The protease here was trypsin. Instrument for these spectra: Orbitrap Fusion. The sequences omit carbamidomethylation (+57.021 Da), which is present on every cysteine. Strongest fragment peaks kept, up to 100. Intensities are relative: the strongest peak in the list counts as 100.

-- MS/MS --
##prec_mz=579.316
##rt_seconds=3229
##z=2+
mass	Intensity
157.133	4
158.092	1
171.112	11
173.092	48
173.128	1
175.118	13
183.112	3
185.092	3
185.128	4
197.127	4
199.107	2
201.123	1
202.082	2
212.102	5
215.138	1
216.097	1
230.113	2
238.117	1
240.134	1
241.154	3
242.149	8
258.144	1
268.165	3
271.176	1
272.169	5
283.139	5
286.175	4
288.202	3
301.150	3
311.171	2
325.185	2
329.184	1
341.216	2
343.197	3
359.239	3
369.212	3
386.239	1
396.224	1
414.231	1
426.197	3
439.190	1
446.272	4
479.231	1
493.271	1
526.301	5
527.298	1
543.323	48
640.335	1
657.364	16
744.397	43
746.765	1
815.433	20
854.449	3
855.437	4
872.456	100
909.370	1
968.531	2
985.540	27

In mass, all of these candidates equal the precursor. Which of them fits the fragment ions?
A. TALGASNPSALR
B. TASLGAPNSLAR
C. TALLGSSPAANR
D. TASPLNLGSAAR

Option: A; peptide: TALGASNPSALR. Matched fragment ions of the b and y series: 16 for A, 8 for B, 7 for C and 4 for D.

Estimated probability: 99%
Assignments: int AL-CO at 157.13, y1-NH3+ at 158.09, int LG at 171.11, b2+ at 173.09, y1+ at 175.12, int PS at 185.09, int AL at 185.13, int SN at 202.08, int NP at 212.10, int GAS at 216.10, int ALG at 242.15, b3-H2O+ at 268.17, y2-NH3+ at 271.18, b3+ at 286.18, y2+ at 288.20, b4-H2O+ at 325.19, y6++ at 329.18, b4+ at 343.20, y3+ at 359.24, int PSAL at 369.21, a5+ at 386.24, b5-H2O+ at 396.22, b5+ at 414.23, y4+ at 446.27, y10++ at 493.27, y5-NH3+ at 526.30, y5+ at 543.32, y6-NH3+ at 640.34, y6+ at 657.36, y7+ at 744.40, y8+ at 815.43, y9-H2O+ at 854.45, y9-NH3+ at 855.44, y9+ at 872.46, y10+ at 985.54